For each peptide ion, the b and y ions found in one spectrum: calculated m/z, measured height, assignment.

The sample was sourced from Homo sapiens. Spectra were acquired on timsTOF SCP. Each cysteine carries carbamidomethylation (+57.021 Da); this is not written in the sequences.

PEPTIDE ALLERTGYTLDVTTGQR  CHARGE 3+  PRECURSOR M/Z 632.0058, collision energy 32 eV
303.178 = 83 y(2)
360.199 = 100 y(3)
452.748 = 43 b(8)²⁺
461.247 = 42 y(4)
559.814 = 39 b(10)²⁺
562.294 = 72 y(5)
617.327 = 46 b(11)²⁺
661.363 = 53 y(6)
684.404 = 19 b(6)
741.425 = 30 b(7)
776.390 = 36 y(7)
855.444 = 56 y(15)²⁺
889.474 = 15 y(8)
904.489 = 28 b(8)
990.521 = 35 y(9)
1005.536 = 24 b(9)

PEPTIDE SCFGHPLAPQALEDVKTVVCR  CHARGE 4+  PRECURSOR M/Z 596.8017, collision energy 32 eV
248.070 = 45 b(2)
335.150 = 21 y(2)
381.718 = 33 y(6)²⁺
395.138 = 31 b(3)
400.181 = 46 b(7)²⁺
431.252 = 68 y(7)²⁺
434.218 = 63 y(3)
435.700 = 90 b(8)²⁺
452.160 = 39 b(4)
484.226 = 45 b(9)²⁺
488.766 = 43 y(8)²⁺
533.286 = 46 y(4)
548.256 = 48 b(10)²⁺
553.287 = 37 y(9)²⁺
583.774 = 64 b(11)²⁺
589.219 = 28 b(5)
609.829 = 37 y(10)²⁺
634.334 = 100 y(5)
640.316 = 21 b(12)²⁺
645.348 = 6 y(11)²⁺
686.271 = 41 b(6)
709.377 = 56 y(12)²⁺
757.903 = 42 y(13)²⁺
762.429 = 37 y(6)
793.422 = 45 y(14)²⁺
799.356 = 29 b(7)
861.497 = 48 y(7)
870.393 = 38 b(8)
898.490 = 31 y(16)²⁺
975.991 = 38 b(18)²⁺
976.524 = 36 y(8)
1105.567 = 7 y(9)

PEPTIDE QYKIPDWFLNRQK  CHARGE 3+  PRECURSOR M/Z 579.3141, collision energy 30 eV
273.161 = 49 y(4)²⁺
329.703 = 16 y(5)²⁺
403.238 = 100 y(6)²⁺
431.272 = 35 y(3)
496.277 = 29 y(7)²⁺
533.308 = 30 b(4)
545.315 = 39 y(4)
602.317 = 62 y(9)²⁺
658.399 = 43 y(5)
658.859 = 44 y(10)²⁺
722.907 = 34 y(11)²⁺
745.388 = 32 b(6)
805.468 = 24 y(6)
1203.627 = 28 y(9)
1444.806 = 6 y(11)

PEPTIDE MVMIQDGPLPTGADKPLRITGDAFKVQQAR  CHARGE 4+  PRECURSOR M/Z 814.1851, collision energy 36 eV
231.116 = 70 b(2)
362.157 = 83 b(3)
374.215 = 40 y(3)
474.275 = 56 y(8)²⁺
475.241 = 53 b(4)
502.273 = 35 y(4)
531.788 = 61 y(9)²⁺
560.299 = 70 y(10)²⁺
601.342 = 8 y(5)
603.299 = 20 b(5)
718.326 = 29 b(6)
729.437 = 8 y(6)
775.348 = 41 b(7)
850.484 = 39 y(15)²⁺
914.531 = 100 y(16)²⁺
947.542 = 22 y(8)
1135.124 = 49 y(21)²⁺
1220.638 = 8 y(11)
1326.217 = 50 y(25)²⁺

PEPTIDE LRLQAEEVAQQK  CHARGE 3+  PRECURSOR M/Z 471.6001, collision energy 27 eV
270.192 = 28 b(2)
275.171 = 53 y(2)
287.171 = 58 y(5)²⁺
383.277 = 100 b(3)
403.230 = 55 y(3)
451.733 = 49 y(8)²⁺
474.267 = 97 y(4)
511.335 = 31 b(4)
573.336 = 44 y(5)
582.372 = 44 b(5)
633.844 = 65 b(11)²⁺
650.354 = 29 y(11)²⁺
702.378 = 89 y(6)
711.415 = 32 b(6)
831.421 = 22 y(7)
840.457 = 42 b(7)
902.458 = 37 y(8)

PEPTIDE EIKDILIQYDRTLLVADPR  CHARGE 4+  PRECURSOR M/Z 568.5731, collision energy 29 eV
243.134 = 27 b(2)
272.172 = 100 y(2)
279.156 = 39 y(5)²⁺
371.229 = 29 b(3)
458.236 = 24 y(4)
486.256 = 33 b(4)
557.304 = 26 y(5)
599.340 = 22 b(5)
659.859 = 39 y(11)²⁺
670.388 = 32 y(6)
694.383 = 44 b(11)²⁺
712.424 = 29 b(6)
723.889 = 47 y(12)²⁺
744.906 = 27 b(12)²⁺
780.431 = 32 y(13)²⁺
825.508 = 13 b(7)

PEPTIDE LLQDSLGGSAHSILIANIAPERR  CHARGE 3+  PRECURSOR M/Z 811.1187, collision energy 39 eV
331.220 = 30 y(2)
355.234 = 52 b(3)
428.243 = 28 y(7)²⁺
460.263 = 45 y(3)
470.261 = 34 b(4)
540.278 = 33 b(11)²⁺
557.293 = 69 b(5)
557.315 = 60 y(4)
583.794 = 32 b(12)²⁺
628.353 = 43 y(5)
670.377 = 16 b(6)
676.904 = 62 y(12)²⁺
727.398 = 26 b(7)
745.434 = 39 y(13)²⁺
780.952 = 45 y(14)²⁺
824.468 = 45 y(15)²⁺
881.490 = 100 y(17)²⁺
938.020 = 57 b(19)²⁺
938.032 = 90 y(18)²⁺
981.548 = 37 y(19)²⁺
1039.061 = 20 y(20)²⁺
1079.548 = 19 b(11)
1103.090 = 59 y(21)²⁺

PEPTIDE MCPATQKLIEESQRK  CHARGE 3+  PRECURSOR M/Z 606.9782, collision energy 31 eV
292.078 = 46 b(2)
303.214 = 15 y(2)
388.698 = 41 y(6)²⁺
431.272 = 31 y(3)
501.783 = 47 y(8)²⁺
518.305 = 38 y(4)
565.830 = 30 y(9)²⁺
629.859 = 36 y(10)²⁺
647.347 = 24 y(5)
680.383 = 31 y(11)²⁺
715.902 = 30 y(12)²⁺
764.428 = 100 y(13)²⁺
776.390 = 28 y(6)
817.370 = 5 b(7)
844.443 = 26 y(14)²⁺
889.474 = 28 y(7)
930.454 = 12 b(8)
1002.558 = 12 y(8)
1130.653 = 17 y(9)
1258.711 = 10 y(10)
1301.623 = 13 b(11)

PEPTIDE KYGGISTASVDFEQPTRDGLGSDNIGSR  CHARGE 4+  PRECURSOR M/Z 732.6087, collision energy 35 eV
262.151 = 4 y(2)
319.172 = 56 y(3)
331.167 = 23 y(6)²⁺
389.708 = 28 b(8)²⁺
406.208 = 33 b(4)
432.257 = 72 y(4)
519.293 = 38 b(5)
540.272 = 41 b(11)²⁺
546.299 = 32 y(5)
606.325 = 12 b(6)
613.806 = 39 b(12)²⁺
623.810 = 20 y(12)²⁺
661.326 = 21 y(6)
674.334 = 34 y(13)²⁺
707.372 = 25 b(7)
722.861 = 100 y(14)²⁺
742.357 = 19 b(14)²⁺
748.358 = 27 y(7)
778.409 = 32 b(8)
786.890 = 22 y(15)²⁺
805.380 = 40 y(8)
851.411 = 82 y(16)²⁺
865.441 = 28 b(9)
919.458 = 10 b(17)²⁺
924.945 = 19 y(17)²⁺
964.510 = 18 b(10)
975.485 = 35 y(10)
982.459 = 28 y(18)²⁺
1005.482 = 14 b(19)²⁺
1031.993 = 34 y(19)²⁺
1079.537 = 41 b(11)
1355.648 = 24 b(13)